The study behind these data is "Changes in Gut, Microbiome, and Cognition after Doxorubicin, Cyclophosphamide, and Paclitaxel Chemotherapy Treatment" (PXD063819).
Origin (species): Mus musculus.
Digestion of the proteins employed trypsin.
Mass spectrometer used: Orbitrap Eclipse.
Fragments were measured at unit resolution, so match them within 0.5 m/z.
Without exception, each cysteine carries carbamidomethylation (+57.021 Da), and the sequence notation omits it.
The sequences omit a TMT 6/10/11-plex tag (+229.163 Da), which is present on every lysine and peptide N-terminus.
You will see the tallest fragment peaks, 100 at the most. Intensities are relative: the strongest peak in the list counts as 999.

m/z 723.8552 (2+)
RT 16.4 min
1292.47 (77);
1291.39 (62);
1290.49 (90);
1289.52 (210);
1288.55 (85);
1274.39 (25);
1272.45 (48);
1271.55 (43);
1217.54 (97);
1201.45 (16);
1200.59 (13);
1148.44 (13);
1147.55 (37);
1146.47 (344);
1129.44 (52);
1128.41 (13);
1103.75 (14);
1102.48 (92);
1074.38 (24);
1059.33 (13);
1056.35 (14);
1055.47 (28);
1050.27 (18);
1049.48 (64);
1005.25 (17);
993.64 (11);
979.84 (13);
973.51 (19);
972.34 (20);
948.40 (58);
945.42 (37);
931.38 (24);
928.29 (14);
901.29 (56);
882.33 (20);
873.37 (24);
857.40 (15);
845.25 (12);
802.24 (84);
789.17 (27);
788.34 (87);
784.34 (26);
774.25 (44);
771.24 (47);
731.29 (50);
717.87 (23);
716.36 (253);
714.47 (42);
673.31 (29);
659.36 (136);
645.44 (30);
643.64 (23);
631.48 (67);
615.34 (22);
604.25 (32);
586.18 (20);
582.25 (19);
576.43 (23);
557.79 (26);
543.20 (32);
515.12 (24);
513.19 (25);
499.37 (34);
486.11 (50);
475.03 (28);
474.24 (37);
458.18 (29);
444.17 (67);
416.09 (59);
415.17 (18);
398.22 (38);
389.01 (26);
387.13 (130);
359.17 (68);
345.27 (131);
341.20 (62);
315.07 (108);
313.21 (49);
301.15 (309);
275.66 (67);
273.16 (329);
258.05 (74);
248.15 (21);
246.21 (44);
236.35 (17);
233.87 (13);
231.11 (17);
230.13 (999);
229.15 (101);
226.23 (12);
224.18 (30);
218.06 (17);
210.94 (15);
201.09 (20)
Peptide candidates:
  APTCGPCEVAR (prob. 99%)
Modified residues: only the fixed ones | Chemical formula: C56[13C]4H100N17[15N]O19S2 | Calculated mass: 1445.6958 Da | Error: +0.0 ppm | Matched intensity: 38% | Order not fixed by the main ion series: P6-C7, A10-R11
Annotation:
1146.47 y10
273.16 a1
301.15 b1
716.36 b5
659.36 b4
345.27 y3
229.15 y2-NH3
1102.48 b8
788.34 y7
1049.48 y9
948.40 y8
1129.44 y10-NH3
731.29 y6
246.21 y2
398.22 b2
1147.55 y10 13C
474.24 y4
945.42 a7
499.37 b3
789.17 y7 13C
931.38 y8-NH3